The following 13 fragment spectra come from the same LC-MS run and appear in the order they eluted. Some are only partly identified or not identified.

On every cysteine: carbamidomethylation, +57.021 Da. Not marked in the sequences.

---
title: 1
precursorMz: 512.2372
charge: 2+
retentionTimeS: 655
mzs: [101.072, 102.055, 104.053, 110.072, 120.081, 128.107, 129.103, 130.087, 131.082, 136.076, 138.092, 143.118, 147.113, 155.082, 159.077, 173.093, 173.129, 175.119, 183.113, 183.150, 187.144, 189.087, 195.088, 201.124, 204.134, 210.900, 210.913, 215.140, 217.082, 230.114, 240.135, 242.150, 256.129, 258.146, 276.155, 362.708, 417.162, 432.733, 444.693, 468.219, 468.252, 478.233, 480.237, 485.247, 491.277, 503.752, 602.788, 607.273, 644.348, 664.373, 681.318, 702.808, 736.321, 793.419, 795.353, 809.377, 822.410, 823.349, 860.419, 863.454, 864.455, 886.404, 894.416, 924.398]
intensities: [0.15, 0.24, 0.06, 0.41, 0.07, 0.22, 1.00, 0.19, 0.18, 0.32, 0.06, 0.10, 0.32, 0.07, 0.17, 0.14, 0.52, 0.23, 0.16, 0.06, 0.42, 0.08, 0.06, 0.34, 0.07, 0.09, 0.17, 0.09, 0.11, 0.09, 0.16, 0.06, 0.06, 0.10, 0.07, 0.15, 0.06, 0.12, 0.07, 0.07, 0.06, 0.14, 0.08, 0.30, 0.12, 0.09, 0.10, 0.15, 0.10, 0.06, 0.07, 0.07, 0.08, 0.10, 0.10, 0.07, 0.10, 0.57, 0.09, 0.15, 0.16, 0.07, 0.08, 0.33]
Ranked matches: {"VTSEEAMEK": 0.99}
Modifications: none
Chemical formula: C41H70N10O18S
Neutral mass: 1022.460 Da
Termini: one end was not made by the enzyme
Residues whose order the peaks leave open: A6-M7
Fragment annotation: 102.055 immonium E, 104.053 immonium M, 129.103 y1-H2O, 130.087 y1-NH3, 147.113 y1, 173.129 a2, 183.113 b2-H2O, 201.124 b2, 258.146 y2-H2O, 276.155 y2, 417.162 int. SEEA, 478.233 y4, 607.273 y5, 736.321 y6, 823.349 y7, 924.398 y8

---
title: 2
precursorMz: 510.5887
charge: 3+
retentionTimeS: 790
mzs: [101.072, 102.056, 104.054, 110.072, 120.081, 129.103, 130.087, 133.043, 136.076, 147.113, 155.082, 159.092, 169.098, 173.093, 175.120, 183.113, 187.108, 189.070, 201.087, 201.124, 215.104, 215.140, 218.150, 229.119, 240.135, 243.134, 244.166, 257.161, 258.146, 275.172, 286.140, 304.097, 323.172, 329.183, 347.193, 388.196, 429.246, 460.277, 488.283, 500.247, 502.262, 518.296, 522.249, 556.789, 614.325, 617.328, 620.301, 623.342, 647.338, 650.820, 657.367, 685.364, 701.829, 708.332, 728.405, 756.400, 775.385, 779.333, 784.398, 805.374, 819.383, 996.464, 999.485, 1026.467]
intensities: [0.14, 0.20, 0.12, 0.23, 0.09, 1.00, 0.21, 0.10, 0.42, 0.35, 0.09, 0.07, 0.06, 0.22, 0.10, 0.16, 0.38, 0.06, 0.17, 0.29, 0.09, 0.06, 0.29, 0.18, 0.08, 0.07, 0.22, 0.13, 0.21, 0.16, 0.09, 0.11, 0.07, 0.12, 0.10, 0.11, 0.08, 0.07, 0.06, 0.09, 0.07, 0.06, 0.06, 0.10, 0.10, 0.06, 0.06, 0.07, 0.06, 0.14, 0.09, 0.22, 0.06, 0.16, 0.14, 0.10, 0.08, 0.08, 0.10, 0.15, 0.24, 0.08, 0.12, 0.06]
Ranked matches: {"LDGMLSQHEKDQK selected as M+1": 0.99}
Modifications: none
Chemical formula: C63H105N19O23S
Neutral mass: 1528.744 Da (M+1 peak)
Residues whose order the peaks leave open: S6-Q7, K10-D11
Fragment annotation: 101.072 immonium Q, 102.056 immonium E, 104.054 immonium M, 110.072 immonium H, 129.103 y1-H2O, 130.087 y1-NH3, 147.113 y1, 201.124 a2, 229.119 b2, 257.161 y2-H2O, 258.146 a3, 275.172 y2, 286.140 b3, 304.097 int. DGM, 329.183 int. LSQ, 500.247 y8 2+, 518.296 y4, 556.789 y9 2+, 647.338 y5, 650.820 y11 2+, 708.332 y12 2+, 784.398 y6, 999.485 y8

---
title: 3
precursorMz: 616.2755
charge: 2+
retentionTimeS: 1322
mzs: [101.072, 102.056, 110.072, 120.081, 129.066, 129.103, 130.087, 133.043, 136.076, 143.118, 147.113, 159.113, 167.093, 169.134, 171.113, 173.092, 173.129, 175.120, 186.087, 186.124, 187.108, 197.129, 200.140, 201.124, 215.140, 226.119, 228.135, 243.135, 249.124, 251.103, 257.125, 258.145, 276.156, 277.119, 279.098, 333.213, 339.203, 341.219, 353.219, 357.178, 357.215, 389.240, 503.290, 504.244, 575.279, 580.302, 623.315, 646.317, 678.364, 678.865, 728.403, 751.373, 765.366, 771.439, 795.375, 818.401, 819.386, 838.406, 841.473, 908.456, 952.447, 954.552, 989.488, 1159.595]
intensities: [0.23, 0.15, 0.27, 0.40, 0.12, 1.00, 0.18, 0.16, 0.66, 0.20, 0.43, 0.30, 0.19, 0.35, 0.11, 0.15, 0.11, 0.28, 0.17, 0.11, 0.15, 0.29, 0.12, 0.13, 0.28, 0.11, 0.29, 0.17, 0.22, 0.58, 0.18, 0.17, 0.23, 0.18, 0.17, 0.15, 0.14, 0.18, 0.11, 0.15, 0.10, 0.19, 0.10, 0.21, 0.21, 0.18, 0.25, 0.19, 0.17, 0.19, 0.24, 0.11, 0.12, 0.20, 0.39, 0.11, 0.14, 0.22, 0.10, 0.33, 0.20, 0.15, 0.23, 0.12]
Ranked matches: {"DYNSQGYVER selected as M+1": 0.85}
Modifications: none
Chemical formula: C52H75N15O20
Neutral mass: 1230.536 Da (M+1 peak)
Residues whose order the peaks leave open: D1-Y2, G6-E9
Fragment annotation: 101.072 immonium Q, 102.056 immonium E, 136.076 immonium Y, 175.120 y1, 251.103 a2, 279.098 b2, 623.315 y5, 751.373 y6, 838.406 y7, 952.447 y8

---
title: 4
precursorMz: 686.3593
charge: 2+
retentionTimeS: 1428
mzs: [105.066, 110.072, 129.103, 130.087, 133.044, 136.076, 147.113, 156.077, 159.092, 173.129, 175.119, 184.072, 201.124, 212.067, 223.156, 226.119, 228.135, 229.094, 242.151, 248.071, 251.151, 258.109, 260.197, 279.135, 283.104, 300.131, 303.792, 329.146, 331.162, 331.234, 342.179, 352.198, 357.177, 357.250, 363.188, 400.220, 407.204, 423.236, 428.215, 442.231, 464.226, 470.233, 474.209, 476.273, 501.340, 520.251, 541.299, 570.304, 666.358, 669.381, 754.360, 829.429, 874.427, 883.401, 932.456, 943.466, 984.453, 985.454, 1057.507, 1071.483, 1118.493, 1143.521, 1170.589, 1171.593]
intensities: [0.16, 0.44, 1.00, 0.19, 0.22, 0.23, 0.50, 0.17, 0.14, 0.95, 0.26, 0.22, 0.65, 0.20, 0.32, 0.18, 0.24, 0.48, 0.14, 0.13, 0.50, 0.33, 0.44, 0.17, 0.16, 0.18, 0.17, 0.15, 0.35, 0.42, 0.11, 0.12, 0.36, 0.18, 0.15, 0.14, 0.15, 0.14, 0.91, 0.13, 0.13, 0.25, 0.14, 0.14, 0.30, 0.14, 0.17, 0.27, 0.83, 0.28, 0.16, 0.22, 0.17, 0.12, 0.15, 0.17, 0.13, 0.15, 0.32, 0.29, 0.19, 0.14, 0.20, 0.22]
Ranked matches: {"SIINNYPVGHEK selected as M+1": 0.99}
Modifications: none
Chemical formula: C61H95N17O19
Neutral mass: 1370.704 Da (M+1 peak)
Residues whose order the peaks leave open: S1-I2, P7-V8, G9-E11
Fragment annotation: 110.072 immonium H, 129.103 y1-H2O, 130.087 y1-NH3, 136.076 immonium Y, 147.113 y1, 173.129 a2, 201.124 b2, 342.179 int. INN, 470.233 y4, 520.251 y9-H2O 2+, 666.358 y6, 829.429 y7, 943.466 y8, 1057.507 y9, 1170.589 y10, 1171.593 y10 iso1

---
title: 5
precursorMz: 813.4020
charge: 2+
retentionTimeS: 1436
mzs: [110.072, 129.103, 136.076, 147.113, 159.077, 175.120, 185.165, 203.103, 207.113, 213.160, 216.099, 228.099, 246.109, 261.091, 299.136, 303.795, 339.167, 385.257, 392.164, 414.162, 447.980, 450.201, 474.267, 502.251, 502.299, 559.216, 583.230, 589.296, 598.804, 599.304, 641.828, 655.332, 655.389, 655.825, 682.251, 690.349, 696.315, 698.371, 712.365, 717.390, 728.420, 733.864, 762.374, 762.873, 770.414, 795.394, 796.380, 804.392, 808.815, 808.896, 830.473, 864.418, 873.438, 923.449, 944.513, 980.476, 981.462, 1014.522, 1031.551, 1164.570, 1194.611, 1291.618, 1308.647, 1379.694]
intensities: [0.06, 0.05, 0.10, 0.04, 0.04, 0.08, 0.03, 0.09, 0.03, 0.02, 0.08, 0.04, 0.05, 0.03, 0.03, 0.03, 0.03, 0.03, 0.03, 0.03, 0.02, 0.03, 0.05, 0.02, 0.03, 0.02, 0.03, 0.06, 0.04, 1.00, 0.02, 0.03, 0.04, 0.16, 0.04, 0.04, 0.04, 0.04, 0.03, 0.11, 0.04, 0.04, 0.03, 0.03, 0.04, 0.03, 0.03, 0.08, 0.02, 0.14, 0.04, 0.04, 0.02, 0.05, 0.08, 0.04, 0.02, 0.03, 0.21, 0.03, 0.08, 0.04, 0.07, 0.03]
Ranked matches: {"TGSANYSNIKDEVAR selected as M+1": 0.99}
Modifications: none
Chemical formula: C67H109N21O26
Neutral mass: 1624.789 Da (M+1 peak)
Residues whose order the peaks leave open: E12-A14
Fragment annotation: 136.076 immonium Y, 159.077 b2, 175.120 y1, 216.099 int. GSA, 228.099 b3-H2O, 246.109 b3, 299.136 b4-H2O, 414.162 b5-NH3, 474.267 y4, 589.296 y5, 690.349 y12 2+, 717.390 y6, 733.864 y13 2+, 762.374 y14 2+, 762.873 y14 2+ iso1, 804.392 precursor-NH3 2+, 830.473 y7, 944.513 y8, 1014.522 y9-NH3, 1031.551 y9, 1194.611 y10, 1291.618 y11-NH3, 1308.647 y11, 1379.694 y12

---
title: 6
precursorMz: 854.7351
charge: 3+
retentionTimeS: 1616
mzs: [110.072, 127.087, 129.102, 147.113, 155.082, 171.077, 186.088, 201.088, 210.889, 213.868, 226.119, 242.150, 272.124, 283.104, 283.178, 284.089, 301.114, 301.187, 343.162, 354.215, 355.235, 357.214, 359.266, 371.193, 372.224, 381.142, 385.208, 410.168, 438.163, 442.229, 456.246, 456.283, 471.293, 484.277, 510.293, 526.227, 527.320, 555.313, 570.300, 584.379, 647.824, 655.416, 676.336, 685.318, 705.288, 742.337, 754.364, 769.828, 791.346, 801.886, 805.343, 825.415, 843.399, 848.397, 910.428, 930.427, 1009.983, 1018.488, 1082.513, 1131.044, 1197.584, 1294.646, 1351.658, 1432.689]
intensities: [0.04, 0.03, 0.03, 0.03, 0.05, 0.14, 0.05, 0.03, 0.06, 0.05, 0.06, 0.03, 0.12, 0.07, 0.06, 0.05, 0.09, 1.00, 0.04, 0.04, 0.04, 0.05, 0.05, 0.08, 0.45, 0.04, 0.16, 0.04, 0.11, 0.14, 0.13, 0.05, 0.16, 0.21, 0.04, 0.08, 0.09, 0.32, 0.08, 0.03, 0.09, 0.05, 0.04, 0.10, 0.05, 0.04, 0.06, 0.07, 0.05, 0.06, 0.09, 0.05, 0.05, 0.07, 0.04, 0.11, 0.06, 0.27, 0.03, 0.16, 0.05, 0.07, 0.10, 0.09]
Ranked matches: {"EGDPGAP(+15.99)GSMGPK(+14.02)GPPGISGTDGSPGPR": 0.25, "EGDPGAPGSM(+15.99)GPK(+14.02)GPPGISGTDGSPGPR": 0.10}
Too few site-determining ions to place the modification firmly.
Neutral mass: 2561.183 Da
Fragment annotation (first sequence): 226.119 int. PGA, 284.089 b3-H2O, 343.162 y7 2+, 354.215 int. GPK(+14.02)G, 381.142 b4-H2O, 438.163 b5-H2O, 570.300 y6, 647.824 y14 2+, 676.336 y15 2+, 685.318 y7, 843.399 y9, 930.427 y10, 1009.983 y22-NH3 2+, 1018.488 y22 2+, 1082.513 y24 2+, 1131.044 y25 2+, 1197.584 y13, 1294.646 y14, 1351.658 y15

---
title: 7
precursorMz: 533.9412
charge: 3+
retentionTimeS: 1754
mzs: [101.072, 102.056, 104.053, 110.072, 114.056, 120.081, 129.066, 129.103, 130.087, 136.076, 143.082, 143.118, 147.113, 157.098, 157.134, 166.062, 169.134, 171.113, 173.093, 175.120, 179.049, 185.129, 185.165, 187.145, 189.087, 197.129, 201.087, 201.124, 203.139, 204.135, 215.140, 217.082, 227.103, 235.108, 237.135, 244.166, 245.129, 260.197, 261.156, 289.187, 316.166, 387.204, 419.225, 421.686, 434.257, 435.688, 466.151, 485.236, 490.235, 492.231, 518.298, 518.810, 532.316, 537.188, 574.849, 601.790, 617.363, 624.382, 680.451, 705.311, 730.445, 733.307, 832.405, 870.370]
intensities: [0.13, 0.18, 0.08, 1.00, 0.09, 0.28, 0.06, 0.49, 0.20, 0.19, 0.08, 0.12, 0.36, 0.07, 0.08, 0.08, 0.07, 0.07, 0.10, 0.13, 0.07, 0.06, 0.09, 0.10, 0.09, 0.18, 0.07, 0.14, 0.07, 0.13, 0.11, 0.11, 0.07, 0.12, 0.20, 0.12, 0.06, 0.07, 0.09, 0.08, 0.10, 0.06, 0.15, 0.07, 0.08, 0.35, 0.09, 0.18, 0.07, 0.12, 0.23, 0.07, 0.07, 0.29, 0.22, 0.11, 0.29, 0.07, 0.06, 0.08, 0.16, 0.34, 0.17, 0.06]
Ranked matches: {"CQ(-17.03)HGAPVHIVVGTGGK": 0.70}
Neutral mass: 1598.802 Da
Fragment annotation: 101.072 int. GA-CO, 110.072 immonium H, 129.066 int. GA, 129.103 y1-H2O, 130.087 y1-NH3, 147.113 y1, 157.098 int. VG, 169.134 int. PV-CO, 173.093 y4-NH3 2+, 197.129 int. PV, 204.135 y2, 237.135 int. VH, 261.156 y3, 419.225 y5, 434.257 y9 2+, 435.688 b8 2+, 466.151 b4, 492.231 b9 2+, 518.298 y6, 532.316 y11 2+, 537.188 b5, 617.363 y7, 705.311 a7, 730.445 y8, 733.307 b7, 870.370 b8

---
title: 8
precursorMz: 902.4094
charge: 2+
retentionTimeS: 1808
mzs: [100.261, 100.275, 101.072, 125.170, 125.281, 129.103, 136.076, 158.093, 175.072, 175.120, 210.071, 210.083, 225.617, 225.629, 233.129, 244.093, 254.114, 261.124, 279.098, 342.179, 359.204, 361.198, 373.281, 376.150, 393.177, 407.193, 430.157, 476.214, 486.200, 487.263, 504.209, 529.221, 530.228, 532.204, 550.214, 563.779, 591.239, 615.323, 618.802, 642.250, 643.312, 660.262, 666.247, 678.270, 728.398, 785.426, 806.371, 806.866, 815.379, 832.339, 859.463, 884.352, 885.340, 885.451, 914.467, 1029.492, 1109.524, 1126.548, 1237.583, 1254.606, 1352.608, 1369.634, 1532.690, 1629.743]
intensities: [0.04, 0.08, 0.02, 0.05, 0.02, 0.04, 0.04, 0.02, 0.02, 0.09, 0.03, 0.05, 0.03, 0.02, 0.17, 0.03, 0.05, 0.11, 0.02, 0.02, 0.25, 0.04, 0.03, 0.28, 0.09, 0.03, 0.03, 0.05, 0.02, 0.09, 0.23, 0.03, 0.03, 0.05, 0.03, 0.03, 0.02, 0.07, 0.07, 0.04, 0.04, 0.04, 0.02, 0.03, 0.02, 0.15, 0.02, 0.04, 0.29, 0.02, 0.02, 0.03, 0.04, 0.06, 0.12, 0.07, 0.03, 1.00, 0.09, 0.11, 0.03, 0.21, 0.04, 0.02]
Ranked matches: {"SSPYDQPDEGLQQPSR": 0.99}
Modifications: none
Chemical formula: C75H114N22O30
Neutral mass: 1802.804 Da
Termini: one end was not made by the enzyme
Residues whose order the peaks leave open: P14-S15
Fragment annotation: 101.072 immonium Q, 136.076 immonium Y, 158.093 y1-NH3, 175.072 b2, 175.120 y1, 233.129 int. PY-CO, 244.093 int. DQ, 254.114 b3-H2O, 261.124 int. PY, 279.098 int. YD, 342.179 y3-NH3, 359.204 y3, 376.150 int. PYD, 487.263 y4, 504.209 int. PYDQ, 532.204 b5-H2O, 550.214 b5, 563.779 y10 2+, 615.323 y5, 618.802 y11-H2O 2+, 660.262 b6-H2O, 678.270 b6, 728.398 y6, 785.426 y7, 806.371 y14-H2O 2+, 806.866 y14-NH3 2+, 815.379 y14 2+, 914.467 y8, 1029.492 y9, 1109.524 y10-NH3, 1126.548 y10, 1237.583 y11-NH3, 1254.606 y11, 1352.608 y12-NH3, 1369.634 y12, 1532.690 y13, 1629.743 y14

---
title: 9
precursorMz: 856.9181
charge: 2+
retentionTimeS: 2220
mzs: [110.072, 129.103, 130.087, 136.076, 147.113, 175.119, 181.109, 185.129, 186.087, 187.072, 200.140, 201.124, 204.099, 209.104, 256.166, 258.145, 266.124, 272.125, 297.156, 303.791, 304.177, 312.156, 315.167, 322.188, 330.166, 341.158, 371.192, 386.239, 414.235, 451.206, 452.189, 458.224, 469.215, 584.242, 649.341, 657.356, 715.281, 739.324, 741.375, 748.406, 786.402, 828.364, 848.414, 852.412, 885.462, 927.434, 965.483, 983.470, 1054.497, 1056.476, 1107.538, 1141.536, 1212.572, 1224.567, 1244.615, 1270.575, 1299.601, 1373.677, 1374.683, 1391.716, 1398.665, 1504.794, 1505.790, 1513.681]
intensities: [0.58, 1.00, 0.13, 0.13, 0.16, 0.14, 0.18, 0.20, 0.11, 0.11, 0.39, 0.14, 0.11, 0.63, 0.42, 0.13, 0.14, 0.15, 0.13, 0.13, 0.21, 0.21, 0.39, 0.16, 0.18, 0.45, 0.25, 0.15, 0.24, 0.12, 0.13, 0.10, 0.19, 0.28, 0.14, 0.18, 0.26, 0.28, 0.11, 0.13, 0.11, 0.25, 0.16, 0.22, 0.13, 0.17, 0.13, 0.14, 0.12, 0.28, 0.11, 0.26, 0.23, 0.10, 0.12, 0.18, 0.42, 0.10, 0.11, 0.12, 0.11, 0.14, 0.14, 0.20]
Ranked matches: {"AKDVSGVEVLMDQHQG": 0.99}
Modifications: none
Chemical formula: C71H117N21O26S
Neutral mass: 1711.822 Da
Termini: one end was not made by the enzyme
Residues whose order the peaks leave open: A1-K2, G6-V7, Q15-G16
Fragment annotation: 110.072 immonium H, 186.087 y2-H2O, 187.072 y2-NH3, 200.140 b2, 204.099 y2, 266.124 int. QH, 297.156 b3-H2O, 315.167 b3, 341.158 y3, 386.239 a4, 414.235 b4, 451.206 y4-H2O, 452.189 y4-NH3, 469.215 y4, 584.242 y5, 657.356 b7, 715.281 y6, 786.402 b8, 828.364 y7, 885.462 b9, 927.434 y8, 1056.476 y9, 1212.572 y11, 1244.615 b12, 1299.601 y12, 1398.665 y13, 1513.681 y14

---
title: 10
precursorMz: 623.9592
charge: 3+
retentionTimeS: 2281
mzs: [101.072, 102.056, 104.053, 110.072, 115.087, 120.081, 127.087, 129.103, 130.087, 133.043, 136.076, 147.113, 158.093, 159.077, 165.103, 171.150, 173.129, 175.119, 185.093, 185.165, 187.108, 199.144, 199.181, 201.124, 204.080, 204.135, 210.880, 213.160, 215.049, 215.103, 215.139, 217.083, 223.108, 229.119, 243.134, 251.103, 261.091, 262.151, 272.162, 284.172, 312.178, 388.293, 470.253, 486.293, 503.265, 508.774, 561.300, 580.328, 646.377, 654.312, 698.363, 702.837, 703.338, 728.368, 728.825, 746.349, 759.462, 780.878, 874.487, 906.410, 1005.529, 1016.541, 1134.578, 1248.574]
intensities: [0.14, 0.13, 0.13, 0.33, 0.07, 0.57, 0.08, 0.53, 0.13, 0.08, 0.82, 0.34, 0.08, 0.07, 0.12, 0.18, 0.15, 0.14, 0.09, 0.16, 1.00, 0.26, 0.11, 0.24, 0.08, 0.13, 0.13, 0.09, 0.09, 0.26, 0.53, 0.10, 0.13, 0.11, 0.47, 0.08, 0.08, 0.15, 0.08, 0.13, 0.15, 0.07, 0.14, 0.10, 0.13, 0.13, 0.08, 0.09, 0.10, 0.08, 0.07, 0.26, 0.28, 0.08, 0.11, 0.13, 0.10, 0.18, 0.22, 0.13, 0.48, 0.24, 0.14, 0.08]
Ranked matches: {"DVYSPSNDGHVLDWHK selected as M+1": 0.99}
Modifications: none
Chemical formula: C83H117N23O27
Neutral mass: 1868.856 Da (M+1 peak)
Residues whose order the peaks leave open: D1-V2, S6-V11, L12-D13
Fragment annotation: 110.072 immonium H, 129.103 y1-H2O, 130.087 y1-NH3, 136.076 immonium Y, 147.113 y1, 187.108 a2, 215.103 b2, 284.172 y2, 470.253 y3, 654.312 y11 2+, 698.363 y5, 702.837 y12 2+, 703.338 y12 2+ iso1, 746.349 y13 2+

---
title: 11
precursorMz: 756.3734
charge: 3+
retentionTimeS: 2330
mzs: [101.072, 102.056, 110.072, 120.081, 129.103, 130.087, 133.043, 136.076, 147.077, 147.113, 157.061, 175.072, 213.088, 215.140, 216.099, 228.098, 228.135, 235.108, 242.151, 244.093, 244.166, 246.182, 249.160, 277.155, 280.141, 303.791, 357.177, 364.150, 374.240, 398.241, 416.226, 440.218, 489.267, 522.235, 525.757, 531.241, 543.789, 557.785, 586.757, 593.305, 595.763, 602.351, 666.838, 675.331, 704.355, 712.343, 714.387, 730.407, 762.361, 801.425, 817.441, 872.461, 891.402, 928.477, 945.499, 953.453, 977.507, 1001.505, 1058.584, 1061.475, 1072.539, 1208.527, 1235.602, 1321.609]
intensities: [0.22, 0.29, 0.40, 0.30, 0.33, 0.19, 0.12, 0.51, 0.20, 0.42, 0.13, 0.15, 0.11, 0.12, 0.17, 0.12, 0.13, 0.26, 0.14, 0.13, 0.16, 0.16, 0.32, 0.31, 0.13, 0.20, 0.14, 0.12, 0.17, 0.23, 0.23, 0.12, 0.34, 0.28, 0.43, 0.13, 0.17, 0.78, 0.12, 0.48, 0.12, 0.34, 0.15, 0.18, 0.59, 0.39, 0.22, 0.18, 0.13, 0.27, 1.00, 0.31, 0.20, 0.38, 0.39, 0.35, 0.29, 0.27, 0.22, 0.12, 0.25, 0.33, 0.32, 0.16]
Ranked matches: {"SSASDKVSESTELQSQLDQVK selected as M+1": 0.99}
Modifications: none
Chemical formula: C92H156N26O40
Neutral mass: 2266.098 Da (M+1 peak)
Residues whose order the peaks leave open: A3-V7, S10-E12
Fragment annotation: 101.072 immonium Q, 102.056 immonium E, 129.103 y1-H2O, 130.087 y1-NH3, 147.077 a2, 147.113 y1, 157.061 b2-H2O, 175.072 b2, 228.098 b3-H2O, 246.182 y2, 357.177 int. QLD, 374.240 y3, 489.267 y4, 531.241 b11-H2O 2+, 595.763 b12-H2O 2+, 602.351 y5, 675.331 b7, 730.407 y6, 762.361 b8, 817.441 y7, 891.402 b9, 928.477 y8-NH3, 945.499 y8, 1058.584 y9, 1061.475 b11-H2O, 1208.527 b12, 1321.609 b13

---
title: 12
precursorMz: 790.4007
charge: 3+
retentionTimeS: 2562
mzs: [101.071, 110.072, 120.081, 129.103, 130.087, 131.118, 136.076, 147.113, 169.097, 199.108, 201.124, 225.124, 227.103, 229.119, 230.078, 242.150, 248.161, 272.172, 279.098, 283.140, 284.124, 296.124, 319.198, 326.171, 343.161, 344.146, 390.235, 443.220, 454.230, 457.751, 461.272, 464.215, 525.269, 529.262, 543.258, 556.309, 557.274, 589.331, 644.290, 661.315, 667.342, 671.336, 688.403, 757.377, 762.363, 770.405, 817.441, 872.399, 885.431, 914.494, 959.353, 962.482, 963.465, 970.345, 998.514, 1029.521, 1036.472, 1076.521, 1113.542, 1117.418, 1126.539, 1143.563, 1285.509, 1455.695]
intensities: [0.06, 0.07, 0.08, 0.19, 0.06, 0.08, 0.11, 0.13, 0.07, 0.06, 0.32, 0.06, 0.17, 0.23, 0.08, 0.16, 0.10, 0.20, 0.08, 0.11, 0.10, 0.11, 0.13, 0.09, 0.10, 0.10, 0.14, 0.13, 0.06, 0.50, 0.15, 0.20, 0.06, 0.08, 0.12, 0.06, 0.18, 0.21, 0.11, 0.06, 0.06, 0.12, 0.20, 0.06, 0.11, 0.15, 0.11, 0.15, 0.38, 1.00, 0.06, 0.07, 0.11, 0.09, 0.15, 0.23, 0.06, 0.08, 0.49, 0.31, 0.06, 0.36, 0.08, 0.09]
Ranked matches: unknown
Neutral mass: 2368.180 Da

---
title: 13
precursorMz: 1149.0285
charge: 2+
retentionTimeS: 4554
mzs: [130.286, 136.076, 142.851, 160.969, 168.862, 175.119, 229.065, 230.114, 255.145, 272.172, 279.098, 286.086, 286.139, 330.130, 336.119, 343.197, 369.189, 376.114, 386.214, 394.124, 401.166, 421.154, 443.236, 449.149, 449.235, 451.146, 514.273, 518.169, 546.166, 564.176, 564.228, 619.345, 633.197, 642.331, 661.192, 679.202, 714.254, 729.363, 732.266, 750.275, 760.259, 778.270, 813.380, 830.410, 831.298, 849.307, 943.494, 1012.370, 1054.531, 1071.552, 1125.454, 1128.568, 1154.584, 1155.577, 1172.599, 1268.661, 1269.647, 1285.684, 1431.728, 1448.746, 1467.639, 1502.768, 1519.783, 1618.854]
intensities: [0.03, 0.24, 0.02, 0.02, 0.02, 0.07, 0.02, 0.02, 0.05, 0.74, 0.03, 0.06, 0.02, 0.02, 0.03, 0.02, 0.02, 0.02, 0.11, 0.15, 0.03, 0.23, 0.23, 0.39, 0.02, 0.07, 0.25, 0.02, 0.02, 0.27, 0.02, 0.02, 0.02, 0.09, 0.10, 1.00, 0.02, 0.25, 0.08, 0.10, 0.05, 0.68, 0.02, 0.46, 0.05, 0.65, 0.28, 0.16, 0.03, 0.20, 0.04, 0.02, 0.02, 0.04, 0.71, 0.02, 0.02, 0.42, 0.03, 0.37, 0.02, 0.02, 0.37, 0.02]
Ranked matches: {"MN(-17.03)GYDDVAYITQITSQAGNPR": 0.70}
Neutral mass: 2296.042 Da
Fragment annotation: 136.076 immonium Y, 175.119 y1, 229.065 b2, 230.114 int. TQ, 255.145 y2-NH3, 272.172 y2, 279.098 int. YD, 286.086 b3, 286.139 int. DVA, 330.130 int. DDV, 336.119 int. GYD, 343.197 int. ITQ, 369.189 y3-NH3, 386.214 y3, 394.124 int. YDD, 401.166 int. DDVA, 421.154 a4, 443.236 y4, 449.149 b4, 451.146 int. GYDD, 514.273 y5, 546.166 b5-H2O, 564.176 b5, 642.331 y6, 661.192 b6-H2O, 679.202 b6, 729.363 y7, 750.275 a7, 760.259 b7-H2O, 778.270 b7, 813.380 y8-NH3, 830.410 y8, 831.298 b8-H2O, 849.307 b8, 943.494 y9, 1012.370 b9, 1054.531 y10-NH3, 1071.552 y10, 1125.454 b10, 1154.584 y11-H2O, 1155.577 y11-NH3, 1172.599 y11, 1268.661 y12-NH3, 1285.684 y12, 1431.728 y13-NH3, 1448.746 y13, 1467.639 b13, 1502.768 y14-NH3, 1519.783 y14, 1618.854 y15

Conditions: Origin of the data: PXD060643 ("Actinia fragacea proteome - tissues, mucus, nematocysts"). This sample is of Actinia fragacea origin. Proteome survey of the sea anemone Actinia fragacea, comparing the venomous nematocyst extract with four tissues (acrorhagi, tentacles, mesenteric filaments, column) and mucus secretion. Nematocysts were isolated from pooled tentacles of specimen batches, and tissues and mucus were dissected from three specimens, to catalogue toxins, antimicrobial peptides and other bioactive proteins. Conditions of this sample: extract: SDT buffer protein extract, trypsin digest. Digestion protease: trypsin. Instrument used: Q Exactive HF. Fragmentation used: HCD.